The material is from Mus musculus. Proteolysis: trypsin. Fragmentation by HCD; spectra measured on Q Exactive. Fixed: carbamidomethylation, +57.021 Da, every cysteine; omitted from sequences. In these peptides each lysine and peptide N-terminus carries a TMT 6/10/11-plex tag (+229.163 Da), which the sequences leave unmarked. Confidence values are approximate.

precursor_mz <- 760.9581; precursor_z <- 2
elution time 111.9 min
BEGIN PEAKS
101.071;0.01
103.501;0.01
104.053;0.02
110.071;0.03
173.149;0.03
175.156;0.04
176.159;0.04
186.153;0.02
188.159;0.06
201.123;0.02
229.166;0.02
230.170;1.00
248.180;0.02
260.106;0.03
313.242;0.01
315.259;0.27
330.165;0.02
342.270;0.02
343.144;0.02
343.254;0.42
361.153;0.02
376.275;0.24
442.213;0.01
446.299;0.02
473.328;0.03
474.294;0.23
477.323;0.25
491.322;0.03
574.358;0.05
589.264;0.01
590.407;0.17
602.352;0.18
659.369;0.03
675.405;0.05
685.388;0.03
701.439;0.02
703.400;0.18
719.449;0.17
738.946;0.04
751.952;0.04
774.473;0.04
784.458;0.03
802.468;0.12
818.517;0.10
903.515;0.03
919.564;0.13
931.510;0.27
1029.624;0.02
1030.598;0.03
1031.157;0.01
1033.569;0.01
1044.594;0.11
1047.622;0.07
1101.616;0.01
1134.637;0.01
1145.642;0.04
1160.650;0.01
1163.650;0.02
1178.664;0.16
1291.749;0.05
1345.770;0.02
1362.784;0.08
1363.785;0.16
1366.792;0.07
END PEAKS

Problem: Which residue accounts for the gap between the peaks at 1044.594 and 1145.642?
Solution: The observed gap, 101.048, agrees with the residue mass of threonine (T), 101.048.

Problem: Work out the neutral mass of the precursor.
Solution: The expression (m/z − 1.00728) × 2 evaluates to 1519.902 Da.

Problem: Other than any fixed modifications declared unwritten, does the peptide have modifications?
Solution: Modifications to report: none.

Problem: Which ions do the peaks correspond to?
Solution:
* 376.28 = y1 +K
* 477.32 = y2 +T
* 590.41 = y3 +I
* 719.45 = y4 +E
* 818.52 = y5 +V
* 919.56 = y6 +T
* 1047.62 = y7 +Q
* 1178.66 = y8 +M
* 343.25 = b1 +I
* 474.29 = b2 +M
* 602.35 = b3 +Q
* 703.40 = b4 +T
* 802.47 = b5 +V
* 931.51 = b6 +E
* 1044.59 = b7 +I
* 1145.64 = b8 +T
* 701.44 = y4-H2O
* 1030.60 = y7-NH3
* 1160.65 = y8-H2O
* 685.39 = b4-H2O
* 784.46 = b5-H2O
* 315.26 = a1
* 446.30 = a2
* 574.36 = a3
* 675.41 = a4
* 774.47 = a5
* 903.52 = a6
* 751.95 = precursor-H2O++
* 201.12 = TV internal
* 260.11 = MQ internal
* 330.17 = TVE internal
* 343.14 = MQT-H2O internal
* 361.15 = MQT internal
* 101.07 = Imm-Q
* 104.05 = Imm-M
* 230.17 = intact tag

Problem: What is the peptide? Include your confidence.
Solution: IMQTVEITK [confident]